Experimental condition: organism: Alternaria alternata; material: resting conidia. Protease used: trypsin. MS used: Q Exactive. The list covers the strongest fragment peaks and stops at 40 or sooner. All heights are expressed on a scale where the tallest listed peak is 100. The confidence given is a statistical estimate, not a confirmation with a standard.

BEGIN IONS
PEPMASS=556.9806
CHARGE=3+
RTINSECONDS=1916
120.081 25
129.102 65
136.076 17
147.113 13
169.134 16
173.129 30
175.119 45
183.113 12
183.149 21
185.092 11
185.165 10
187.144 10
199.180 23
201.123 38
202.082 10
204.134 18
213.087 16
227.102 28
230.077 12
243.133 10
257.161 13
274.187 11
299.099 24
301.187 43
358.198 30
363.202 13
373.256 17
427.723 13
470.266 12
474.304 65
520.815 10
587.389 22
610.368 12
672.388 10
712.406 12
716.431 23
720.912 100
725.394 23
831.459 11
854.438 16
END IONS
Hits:
- (fo)-SIPIRKDDEITVVR (prob. 0.90)
Modifications: formylation on the N-terminus | Calculated mass: 1667.9206 Da | Mass error: -0.4 ppm | Matched intensity: 45% | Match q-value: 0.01 | From protein: Ribosomal protein L24 (AA0117_g412, A0A177DU06) | Observed mass: 1667.920 Da | Stretches of unproven order: S1-I2, I4-D7
Peak assignments:
* 175.119 = y1
* 201.123 = a2
* 243.133 = internal-EI
* 257.161 = y2-NH3
* 274.187 = y2
* 373.256 = y3
* 474.304 = y4
* 587.389 = y5
* 610.368 = internal-PIRKD
* 672.388 = y11++
* 712.406 = y12-NH3++
* 716.431 = y6
* 720.912 = y12++
* 725.394 = internal-PIRKDD
* 831.459 = y7